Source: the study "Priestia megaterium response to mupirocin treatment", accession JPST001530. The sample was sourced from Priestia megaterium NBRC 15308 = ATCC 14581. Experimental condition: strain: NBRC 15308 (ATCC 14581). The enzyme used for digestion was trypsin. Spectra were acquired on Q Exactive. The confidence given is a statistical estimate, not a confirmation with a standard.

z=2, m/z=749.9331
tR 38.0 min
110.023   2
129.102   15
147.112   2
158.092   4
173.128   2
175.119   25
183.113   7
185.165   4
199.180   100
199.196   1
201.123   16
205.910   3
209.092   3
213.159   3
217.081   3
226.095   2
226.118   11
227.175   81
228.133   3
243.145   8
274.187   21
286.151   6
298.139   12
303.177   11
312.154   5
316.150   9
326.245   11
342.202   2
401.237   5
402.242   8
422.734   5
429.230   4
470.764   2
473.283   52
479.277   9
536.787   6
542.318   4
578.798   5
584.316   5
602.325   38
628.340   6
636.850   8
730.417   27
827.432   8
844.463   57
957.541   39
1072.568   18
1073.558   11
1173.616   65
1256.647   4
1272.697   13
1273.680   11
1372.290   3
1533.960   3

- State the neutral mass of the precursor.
  1497.852 Da, the result of (m/z minus 1.00728) times 2.

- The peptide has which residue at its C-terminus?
  Arginine [R].

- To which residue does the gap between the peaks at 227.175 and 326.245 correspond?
  Peak-to-peak difference 99.070; matches valine (V), residue mass 99.068.

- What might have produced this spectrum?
  LIVTDINKEAVQR - 0.99

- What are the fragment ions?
  199.180 a(2) | 227.175 b(2) | 1173.616 y(10) | 844.463 y(7) | 473.283 y(4) | 957.541 y(8) | 602.325 y(5) | 730.417 y(6) | 175.119 y(1) | 1072.568 y(9) | 201.123 int. VT | 1272.697 y(11) | 298.139 int. VTD-H2O | 326.245 b(3) | 303.177 y(2) | 316.150 int. VTD | 479.277 y(8)++ | 827.432 y(7)-NH3 | 402.242 y(3) | 243.145 int. NK | 636.850 y(11)++ | 183.113 int. VT-H2O | 536.787 y(9)++ | 286.151 y(2)-NH3 | 628.340 y(11)-NH3++ | 578.798 y(10)-NH3++ | 584.316 y(5)-H2O | 422.734 y(7)++ | 185.165 int. IV-CO | 542.318 b(5) | 158.092 y(1)-NH3 | 228.133 int. IN | 217.081 int. TD | 213.159 int. IV | 470.764 y(8)-NH3++ | 173.128 int. VT-CO

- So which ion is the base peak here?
  The ion a(2) accounts for m/z 199.180: the first 2 residues (LI), charge 1+, minus CO.

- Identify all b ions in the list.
  b2, b3 and b5.

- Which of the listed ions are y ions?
  y1, y2, y3, y4, y5, y6, y7, y8, y9, y10 and y11.